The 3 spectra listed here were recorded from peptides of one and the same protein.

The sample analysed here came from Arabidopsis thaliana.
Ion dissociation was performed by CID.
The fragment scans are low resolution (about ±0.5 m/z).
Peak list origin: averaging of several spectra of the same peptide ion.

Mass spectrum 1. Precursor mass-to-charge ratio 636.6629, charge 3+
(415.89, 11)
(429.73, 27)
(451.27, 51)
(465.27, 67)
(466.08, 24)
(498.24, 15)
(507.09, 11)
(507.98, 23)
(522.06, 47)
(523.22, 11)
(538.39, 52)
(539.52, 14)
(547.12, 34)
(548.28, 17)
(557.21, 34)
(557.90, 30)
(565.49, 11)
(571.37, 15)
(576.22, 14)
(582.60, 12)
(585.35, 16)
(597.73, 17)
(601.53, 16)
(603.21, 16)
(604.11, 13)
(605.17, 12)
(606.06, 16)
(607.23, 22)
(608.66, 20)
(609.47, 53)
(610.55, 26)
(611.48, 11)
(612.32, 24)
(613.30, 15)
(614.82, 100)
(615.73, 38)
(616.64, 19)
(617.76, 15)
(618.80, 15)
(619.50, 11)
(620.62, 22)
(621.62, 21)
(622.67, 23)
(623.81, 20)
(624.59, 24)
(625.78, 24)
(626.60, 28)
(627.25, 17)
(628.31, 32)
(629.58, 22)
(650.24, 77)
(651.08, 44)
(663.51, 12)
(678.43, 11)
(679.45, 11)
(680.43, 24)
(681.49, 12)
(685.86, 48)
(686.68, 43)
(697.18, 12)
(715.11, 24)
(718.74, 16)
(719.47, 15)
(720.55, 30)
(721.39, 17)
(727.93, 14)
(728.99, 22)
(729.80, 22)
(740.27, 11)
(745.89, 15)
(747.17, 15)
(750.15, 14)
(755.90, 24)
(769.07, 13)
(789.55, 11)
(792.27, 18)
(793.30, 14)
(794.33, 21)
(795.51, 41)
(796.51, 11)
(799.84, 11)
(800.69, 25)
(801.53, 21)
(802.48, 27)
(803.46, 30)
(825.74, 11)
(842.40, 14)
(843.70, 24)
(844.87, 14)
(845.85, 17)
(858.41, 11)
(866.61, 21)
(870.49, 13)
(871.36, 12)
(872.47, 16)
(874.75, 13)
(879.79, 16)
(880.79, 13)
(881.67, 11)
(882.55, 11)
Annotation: 451.27 = y1 | 465.27 = b6++ | 522.06 = b7++ | 538.39 = y2 | 539.52 = y2 isotope | 557.21 = b8++ | 609.47 = y3 | 610.55 = y3 isotope | 614.82 = b9++ | 650.24 = b3 or b10++ | 680.43 = y4 | 681.49 = y4 isotope | 685.86 = b11++ | 795.51 = y5 | 796.51 = y5 isotope | 858.41 = b5 | 866.61 = y6
Putative peptide: [+304.2054]-C[+39.9949]SDAHAIADAASK[+304.2054]
Reliability: confident
Other candidates: -

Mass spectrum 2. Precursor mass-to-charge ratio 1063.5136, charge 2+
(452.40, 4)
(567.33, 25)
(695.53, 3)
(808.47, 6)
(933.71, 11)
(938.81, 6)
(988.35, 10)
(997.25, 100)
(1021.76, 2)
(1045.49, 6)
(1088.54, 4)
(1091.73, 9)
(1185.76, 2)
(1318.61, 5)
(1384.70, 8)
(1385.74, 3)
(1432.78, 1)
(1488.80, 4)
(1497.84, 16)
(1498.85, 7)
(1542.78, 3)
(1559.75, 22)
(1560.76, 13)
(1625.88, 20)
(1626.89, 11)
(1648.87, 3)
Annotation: 452.40 = b1 | 567.33 = b2 | 695.53 = b4 | 808.47 = b5 | 997.25 = b15++ | 1088.54 = y9 | 1318.61 = y11 | 1384.70 = b10 | 1385.74 = b10 isotope | 1488.80 = y13 | 1497.84 = b11 | 1498.85 = b11 isotope | 1542.78 = y14-NH3 | 1559.75 = y14 | 1560.76 = y14 isotope | 1625.88 = b12 | 1626.89 = b12 isotope
Putative peptide: [+304.2054]-FDAGLTESQMIQHMVD
Reliability: confident
Other candidates: -

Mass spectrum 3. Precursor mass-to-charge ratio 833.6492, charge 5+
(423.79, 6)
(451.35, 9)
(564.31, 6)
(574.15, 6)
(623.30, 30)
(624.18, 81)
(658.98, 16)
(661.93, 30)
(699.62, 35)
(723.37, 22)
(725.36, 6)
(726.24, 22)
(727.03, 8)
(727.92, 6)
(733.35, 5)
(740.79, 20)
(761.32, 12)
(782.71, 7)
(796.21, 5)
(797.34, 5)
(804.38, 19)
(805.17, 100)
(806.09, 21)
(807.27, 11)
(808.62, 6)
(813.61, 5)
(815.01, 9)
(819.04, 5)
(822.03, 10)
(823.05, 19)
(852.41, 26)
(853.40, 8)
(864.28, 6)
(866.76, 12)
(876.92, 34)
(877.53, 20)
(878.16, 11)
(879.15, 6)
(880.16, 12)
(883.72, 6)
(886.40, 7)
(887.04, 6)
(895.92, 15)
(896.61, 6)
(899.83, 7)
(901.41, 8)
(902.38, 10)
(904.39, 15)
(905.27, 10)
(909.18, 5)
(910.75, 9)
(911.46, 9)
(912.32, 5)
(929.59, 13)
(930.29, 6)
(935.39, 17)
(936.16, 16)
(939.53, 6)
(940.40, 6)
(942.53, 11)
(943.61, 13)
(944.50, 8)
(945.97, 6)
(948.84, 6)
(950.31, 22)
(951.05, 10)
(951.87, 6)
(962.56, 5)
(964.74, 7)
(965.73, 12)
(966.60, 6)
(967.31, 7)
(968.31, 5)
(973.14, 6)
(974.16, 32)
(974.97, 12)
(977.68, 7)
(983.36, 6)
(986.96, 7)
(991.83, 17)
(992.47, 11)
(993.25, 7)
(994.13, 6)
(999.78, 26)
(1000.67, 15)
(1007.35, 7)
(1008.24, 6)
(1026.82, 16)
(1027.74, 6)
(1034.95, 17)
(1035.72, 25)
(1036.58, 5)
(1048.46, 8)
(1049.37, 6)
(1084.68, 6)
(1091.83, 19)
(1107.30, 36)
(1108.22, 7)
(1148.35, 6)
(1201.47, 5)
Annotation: 451.35 = y1 | 564.31 = y2 | 658.98 = y10++ | 852.41 = b2 | 853.40 = b2 isotope | 876.92 = y14++ | 942.53 = y15++ | 999.78 = y16++ | 1034.95 = y17++ | 1091.83 = y18++ | 1107.30 = b25+++
Putative peptide: [+304.2054]-DK[+304.2054]ATSNIC[+57.0215]TAQALLANMAAMYAVYHGPAGLK[+304.2054]
Reliability: confident
Other candidates: -

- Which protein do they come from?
  Glycine dehydrogenase (decarboxylating) 1, mitochondrial (GLDP1, Q94B78).

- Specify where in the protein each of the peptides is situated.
  FDAGLTESQMIQHMVD (125-140), DKATSNICTAQALLANMAAMYAVYHGPAGLK (395-425), CSDAHAIADAASK (463-475).

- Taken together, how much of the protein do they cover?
  60 of 1037 residues (6%).